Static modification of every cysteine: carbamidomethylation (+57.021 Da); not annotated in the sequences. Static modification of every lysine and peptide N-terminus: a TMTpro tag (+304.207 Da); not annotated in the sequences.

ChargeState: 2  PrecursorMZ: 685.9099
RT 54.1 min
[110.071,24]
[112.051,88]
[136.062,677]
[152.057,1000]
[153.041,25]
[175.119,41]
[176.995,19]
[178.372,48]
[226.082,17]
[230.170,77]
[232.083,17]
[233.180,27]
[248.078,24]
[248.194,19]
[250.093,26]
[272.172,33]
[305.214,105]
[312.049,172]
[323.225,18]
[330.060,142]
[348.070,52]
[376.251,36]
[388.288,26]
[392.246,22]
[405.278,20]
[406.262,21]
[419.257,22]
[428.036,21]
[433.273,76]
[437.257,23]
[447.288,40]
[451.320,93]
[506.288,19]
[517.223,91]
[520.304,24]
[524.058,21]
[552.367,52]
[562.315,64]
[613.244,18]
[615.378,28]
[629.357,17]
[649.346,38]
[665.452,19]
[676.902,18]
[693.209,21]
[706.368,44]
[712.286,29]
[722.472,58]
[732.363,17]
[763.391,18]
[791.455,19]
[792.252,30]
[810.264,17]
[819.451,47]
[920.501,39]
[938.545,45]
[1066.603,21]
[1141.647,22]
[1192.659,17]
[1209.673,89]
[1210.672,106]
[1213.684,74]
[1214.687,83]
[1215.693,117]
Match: QSEGLTK
Confidence: strong
Monoisotopic mass: 1369.8062 Da | Mass error: -0.7 ppm | Bond coverage: 6 of 6 | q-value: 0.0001 | From protein: B-cell receptor-associated protein 31 (Bcap31, Q61335) | Residues: 214-220 | Protein's organism: Mus musculus | Stretches of unproven order: none
Fragment assignments:
[110.071,24] "n/a"
[112.051,88] "n/a"
[136.062,677] "n/a"
[152.057,1000] "n/a"
[153.041,25] "n/a"
[175.119,41] "n/a"
[176.995,19] "n/a"
[178.372,48] "n/a"
[226.082,17] "n/a"
[230.170,77] "n/a"
[232.083,17] "n/a"
[233.180,27] "n/a"
[248.078,24] "n/a"
[248.194,19] "n/a"
[250.093,26] "n/a"
[272.172,33] "n/a"
[305.214,105] "tag ion"
[312.049,172] "n/a"
[323.225,18] "n/a"
[330.060,142] "n/a"
[348.070,52] "n/a"
[376.251,36] "n/a"
[388.288,26] "n/a"
[392.246,22] "n/a"
[405.278,20] "a1"
[406.262,21] "n/a"
[419.257,22] "n/a"
[428.036,21] "n/a"
[433.273,76] "b1"
[437.257,23] "n/a"
[447.288,40] "n/a"
[451.320,93] "y1"
[506.288,19] "n/a"
[517.223,91] "n/a"
[520.304,24] "b2"
[524.058,21] "n/a"
[552.367,52] "y2"
[562.315,64] "n/a"
[613.244,18] "n/a"
[615.378,28] "n/a"
[629.357,17] "n/a"
[649.346,38] "b3"
[665.452,19] "y3"
[676.902,18] "parent-H2O 2+"
[693.209,21] "n/a"
[706.368,44] "b4"
[712.286,29] "n/a"
[722.472,58] "y4"
[732.363,17] "n/a"
[763.391,18] "n/a"
[791.455,19] "a5"
[792.252,30] "n/a"
[810.264,17] "n/a"
[819.451,47] "b5"
[920.501,39] "b6"
[938.545,45] "y6"
[1066.603,21] "n/a"
[1141.647,22] "n/a"
[1192.659,17] "n/a"
[1209.673,89] "n/a"
[1210.672,106] "n/a"
[1213.684,74] "n/a"
[1214.687,83] "n/a"
[1215.693,117] "n/a"

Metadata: The analysed material came from Mus musculus. Mouse pancreas tissue from a KRAS G12D PanIN model was analysed to study the role of BCKDK and BCKDH complex loss in pancreatic neoplasia. Phosphopeptides were enriched and quantified with TMT 16-plex labelling. Sample conditions: material: pancreas tissue; extract: phosphopeptide enrichment (Fe-NTA). The digesting enzyme was trypsin. Acquisition details: instrument Orbitrap Fusion Lumos, fragmentation HCD.